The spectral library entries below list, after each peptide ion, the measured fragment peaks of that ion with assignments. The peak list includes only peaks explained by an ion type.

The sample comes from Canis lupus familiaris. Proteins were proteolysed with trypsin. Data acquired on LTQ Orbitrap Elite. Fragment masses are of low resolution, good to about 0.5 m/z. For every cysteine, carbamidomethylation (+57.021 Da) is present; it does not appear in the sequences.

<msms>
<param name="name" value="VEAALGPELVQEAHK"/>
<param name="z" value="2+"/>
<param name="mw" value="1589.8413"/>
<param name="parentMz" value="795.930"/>
<mz_values>371.20 484.27 554.44 610.83 646.55 711.42 767.41 768.47 1050.56 1051.58 1107.57 1108.72 1220.78</mz_values>
<intensity_values>10 12 11 10 16 13 20 12 45 20 100 13 22</intensity_values>
<label>"b_4" "y_4 or b_5" "y_10^2" "y_11^2" "y_12^2" "y_6" "b_8" "b_8 13C" "y_9" "y_9 13C" "y_10" "y_10 13C" "y_11"</label>
</msms>
Assignment confidence: very high